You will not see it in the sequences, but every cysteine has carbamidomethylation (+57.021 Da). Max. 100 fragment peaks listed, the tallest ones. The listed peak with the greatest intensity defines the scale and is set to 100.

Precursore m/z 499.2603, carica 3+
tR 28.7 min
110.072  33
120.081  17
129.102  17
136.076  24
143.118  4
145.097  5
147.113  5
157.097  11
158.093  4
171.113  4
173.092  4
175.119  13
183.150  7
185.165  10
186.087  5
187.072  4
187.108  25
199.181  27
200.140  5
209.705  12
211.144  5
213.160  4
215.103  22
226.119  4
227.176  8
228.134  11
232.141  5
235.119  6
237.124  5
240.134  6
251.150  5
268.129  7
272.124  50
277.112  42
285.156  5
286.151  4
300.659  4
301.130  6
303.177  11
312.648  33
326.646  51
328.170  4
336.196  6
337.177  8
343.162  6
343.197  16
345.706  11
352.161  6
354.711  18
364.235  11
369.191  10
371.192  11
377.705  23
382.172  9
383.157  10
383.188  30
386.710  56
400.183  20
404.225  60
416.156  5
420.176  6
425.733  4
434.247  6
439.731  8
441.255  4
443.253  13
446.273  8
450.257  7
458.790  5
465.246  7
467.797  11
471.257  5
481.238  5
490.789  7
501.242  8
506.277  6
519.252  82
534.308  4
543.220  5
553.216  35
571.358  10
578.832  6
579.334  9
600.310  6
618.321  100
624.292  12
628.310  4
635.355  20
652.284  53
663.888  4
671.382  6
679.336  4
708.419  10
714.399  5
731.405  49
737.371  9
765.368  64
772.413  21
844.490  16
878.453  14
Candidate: HYHDVLIVDTAGR
Match probability: 99%
Modifications: none | Calculated mass: 1494.7579 Da | Precursor mass error: +0.8 ppm | Share of listed intensity explained: 58% | Backbone bonds with an ion: 10 of 12 | Species: Cupriavidus necator | Measured neutral mass: 1494.759 Da
Fragment annotation:
110.072,imm H
136.076,imm Y
145.097,TA-CO internal
158.093,y1-NH3
173.092,TA internal
175.119,y1
185.165,VL-CO internal
187.108,DV-CO internal
199.181,LI-CO internal
213.160,VL internal
215.103,DV internal
227.176,LI internal
232.141,y2
277.112,b4 2+
286.151,y3-NH3
300.659,y6-H2O 2+
301.130,b2
303.177,y3
326.646,b5 2+
352.161,HDV internal
383.188,b6 2+
404.225,y4
416.156,YHD internal
420.176,b3-H2O
439.731,b7 2+
465.246,HDVL internal
501.242,y5-H2O
519.252,y5
553.216,b4
600.310,y6-H2O
618.321,y6
624.292,a5
652.284,b5
731.405,y7
737.371,a6
765.368,b6
844.490,y8
878.453,b7

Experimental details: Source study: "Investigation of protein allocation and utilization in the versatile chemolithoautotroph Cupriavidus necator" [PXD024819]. Material from Cupriavidus necator H16 was analysed. Recorded for this sample: strain: H16 (DSM 428); genome: GCA_000009285.2; material: whole cells; setting: chemostat steady state; medium: minimal medium, ammonium limitation (fructose carbon source); dilution rate: 0.25 per hour. Peptides were produced with trypsin as the protease. The mass spectrometer used was Q Exactive HF, with HCD as the fragmentation method.